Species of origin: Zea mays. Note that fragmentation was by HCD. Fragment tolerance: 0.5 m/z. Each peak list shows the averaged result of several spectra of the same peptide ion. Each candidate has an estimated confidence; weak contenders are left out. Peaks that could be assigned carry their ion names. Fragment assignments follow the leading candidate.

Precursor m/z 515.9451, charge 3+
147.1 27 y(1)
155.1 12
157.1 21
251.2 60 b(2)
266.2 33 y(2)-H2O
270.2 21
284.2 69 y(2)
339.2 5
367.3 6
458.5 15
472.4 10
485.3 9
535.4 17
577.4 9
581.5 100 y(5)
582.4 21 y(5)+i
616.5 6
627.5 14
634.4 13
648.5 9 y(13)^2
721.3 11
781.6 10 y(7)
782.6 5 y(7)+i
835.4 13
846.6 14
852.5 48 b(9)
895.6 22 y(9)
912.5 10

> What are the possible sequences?
LHGPDMGGSIALIHK (confidence 99%)

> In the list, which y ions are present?
y1, y2, y5, y7, y9 and y13.

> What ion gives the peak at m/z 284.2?
Assignment for m/z 284.2: y(2), i.e. the last 2 residues (HK), charge 1+.

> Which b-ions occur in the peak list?
b2 and b9.

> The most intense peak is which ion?
Ion y(5) is the peak at m/z 581.5: the last 5 residues (ALIHK), charge 1+.